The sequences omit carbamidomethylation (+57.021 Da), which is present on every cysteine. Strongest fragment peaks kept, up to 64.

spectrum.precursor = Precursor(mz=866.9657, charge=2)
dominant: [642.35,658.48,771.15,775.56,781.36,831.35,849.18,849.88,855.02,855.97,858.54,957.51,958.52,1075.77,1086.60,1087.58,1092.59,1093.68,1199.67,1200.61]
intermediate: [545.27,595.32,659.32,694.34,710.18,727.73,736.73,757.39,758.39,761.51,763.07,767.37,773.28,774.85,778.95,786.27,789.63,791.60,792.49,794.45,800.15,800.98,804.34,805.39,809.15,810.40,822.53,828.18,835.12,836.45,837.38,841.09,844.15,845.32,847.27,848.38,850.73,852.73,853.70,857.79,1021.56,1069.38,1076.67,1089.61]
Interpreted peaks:
545.27 → y4
658.48 → y5
659.32 → y5 isotope
957.51 → y8
958.52 → y8 isotope
1075.77 → b10
1076.67 → b10 isotope
1086.60 → y9
1087.58 → y9 isotope
1199.67 → y10
1200.61 → y10 isotope
Best hit: LAYSVIEGELLNHFK - 0.99
PTMs: none; Chemical formula: C81H125N19O23; Calculated monoisotopic mass: 1731.9196 Da; Mass error: -1.6 ppm; Cleavages seen: 5 of 14; From protein: Bet v I/Major latex protein domain-containing protein (KP509_01G126000, A0A8T2VKQ7); Position in protein: 81-95; Protein's organism: Ceratopteris richardii; Measured neutral mass: 1731.917 Da; Order not fixed by the main ion series: L1-V5, G8-L10, N12-K15

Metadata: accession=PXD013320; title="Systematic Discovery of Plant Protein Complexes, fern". Organism: Ceratopteris richardii. Recorded for this sample: run type: fraction series; material: frond extract; extract: native extract, size exclusion chromatography. Peptides were produced with trypsin as the protease. The data come from Orbitrap Fusion. Expect fragment mass errors of up to 0.5 m/z.